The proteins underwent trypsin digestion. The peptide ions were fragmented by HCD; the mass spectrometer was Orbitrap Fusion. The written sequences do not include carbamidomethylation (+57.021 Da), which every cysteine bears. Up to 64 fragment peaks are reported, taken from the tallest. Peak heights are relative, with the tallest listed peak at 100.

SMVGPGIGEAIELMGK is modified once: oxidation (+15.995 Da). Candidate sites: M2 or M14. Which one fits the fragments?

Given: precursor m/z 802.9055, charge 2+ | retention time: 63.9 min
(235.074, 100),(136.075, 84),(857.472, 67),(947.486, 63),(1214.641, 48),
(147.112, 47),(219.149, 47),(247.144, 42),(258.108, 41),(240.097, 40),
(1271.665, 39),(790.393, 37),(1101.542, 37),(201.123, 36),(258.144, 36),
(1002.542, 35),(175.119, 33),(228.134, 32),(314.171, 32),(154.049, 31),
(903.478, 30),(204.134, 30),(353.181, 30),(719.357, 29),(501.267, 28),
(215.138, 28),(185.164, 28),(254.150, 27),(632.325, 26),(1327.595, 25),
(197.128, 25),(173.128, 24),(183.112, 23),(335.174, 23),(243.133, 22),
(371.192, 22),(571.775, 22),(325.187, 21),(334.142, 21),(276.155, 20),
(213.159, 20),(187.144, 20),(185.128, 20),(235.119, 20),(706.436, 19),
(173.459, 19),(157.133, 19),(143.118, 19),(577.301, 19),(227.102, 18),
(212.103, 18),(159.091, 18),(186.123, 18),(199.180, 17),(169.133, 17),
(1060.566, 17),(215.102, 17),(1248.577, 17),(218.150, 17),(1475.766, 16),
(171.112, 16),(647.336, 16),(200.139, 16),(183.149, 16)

Modification at M2 explains b2 at 235.074, y9 at 947.486 and y12 at 1214.641; modification at M14 does not. The location is M2: SM[+15.9949]VGPGIGEAIELMGK.

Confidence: almost certain
Fragment assignments:
y1	147.112
y2	204.134
y3	335.174
y5	577.301
y9	947.486
y10	1060.566
y12	1214.641
y13	1271.665
b2	235.074
b3	334.142
y2-H2O	186.123
int GPG	212.103
int GIG	228.134
int GEA-H2O	240.097
int VGP	254.150
int GEA	258.108
int EAI	314.171
int GPGI	325.187
int IGEA	371.192